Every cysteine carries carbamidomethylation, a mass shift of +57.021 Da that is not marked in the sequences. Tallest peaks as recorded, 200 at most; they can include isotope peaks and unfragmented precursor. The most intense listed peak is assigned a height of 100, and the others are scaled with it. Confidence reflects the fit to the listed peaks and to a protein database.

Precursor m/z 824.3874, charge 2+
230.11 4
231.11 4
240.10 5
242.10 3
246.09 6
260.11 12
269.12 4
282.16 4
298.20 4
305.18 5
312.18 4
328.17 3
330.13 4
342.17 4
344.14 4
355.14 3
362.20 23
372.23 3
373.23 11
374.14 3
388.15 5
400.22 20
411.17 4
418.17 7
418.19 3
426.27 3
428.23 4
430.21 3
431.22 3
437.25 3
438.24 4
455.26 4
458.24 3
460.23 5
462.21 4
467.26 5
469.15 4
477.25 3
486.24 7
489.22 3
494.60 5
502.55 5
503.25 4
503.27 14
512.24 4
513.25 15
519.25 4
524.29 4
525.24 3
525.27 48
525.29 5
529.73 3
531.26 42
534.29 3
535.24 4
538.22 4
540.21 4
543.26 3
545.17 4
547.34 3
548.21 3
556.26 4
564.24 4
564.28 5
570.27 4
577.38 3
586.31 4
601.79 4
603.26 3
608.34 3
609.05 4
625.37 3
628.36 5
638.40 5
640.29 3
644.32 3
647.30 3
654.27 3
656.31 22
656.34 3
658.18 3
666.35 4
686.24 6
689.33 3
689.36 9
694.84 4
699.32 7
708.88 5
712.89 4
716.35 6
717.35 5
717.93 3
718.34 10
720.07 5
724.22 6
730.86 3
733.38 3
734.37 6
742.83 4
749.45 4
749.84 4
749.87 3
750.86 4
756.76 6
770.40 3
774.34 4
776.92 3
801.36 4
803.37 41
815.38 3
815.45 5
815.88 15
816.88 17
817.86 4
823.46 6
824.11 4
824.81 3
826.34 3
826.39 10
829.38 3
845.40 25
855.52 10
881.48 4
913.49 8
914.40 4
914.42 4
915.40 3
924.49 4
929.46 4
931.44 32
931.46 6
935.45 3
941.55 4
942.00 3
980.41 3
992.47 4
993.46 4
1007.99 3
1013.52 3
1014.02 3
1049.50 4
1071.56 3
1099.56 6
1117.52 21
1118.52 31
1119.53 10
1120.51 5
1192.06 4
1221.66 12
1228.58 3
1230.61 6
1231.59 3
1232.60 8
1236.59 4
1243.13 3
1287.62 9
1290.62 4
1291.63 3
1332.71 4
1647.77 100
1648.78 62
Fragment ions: 305.18 (y3), 362.20 (y4), 525.27 (y5), 656.31 (y6), 803.37 (y7), 931.44 (y8), 1117.52 (y9), 1230.61 (y10), 1287.62 (y11), 644.32 (y11++), 694.84 (y12++), 260.11 (b3), 418.17 (b5), 531.26 (b6), 845.40 (b8), 992.47 (b9), 914.40 (y8-NH3), 749.87 (y14-H2O++), 242.10 (b3-H2O), 513.25 (b6-H2O), 699.32 (b7-H2O), 503.27 (a6), 815.38 (precursor-H2O++), 815.88 (precursor-NH3++), 1647.77 (precursor), 230.11 (internal GAT), 428.23 (internal LWQ), 458.24 (internal TGLW), 462.21 (internal WQF), 915.40 (y8-NH3 13C), 1648.78 (precursor 13C)
Best match: MGATGLWQFMYGTGK (99%)
Modified residues: none; Error: +1.0 ppm; Bond coverage: 10 of 14; Residues the ladder does not order: M1-A3, T13-K15

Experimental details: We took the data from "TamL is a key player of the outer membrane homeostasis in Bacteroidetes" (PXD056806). Organism: Flavobacterium johnsoniae. The protein sample was treated with trypsin for digestion. Analysis was carried out on timsTOF Pro.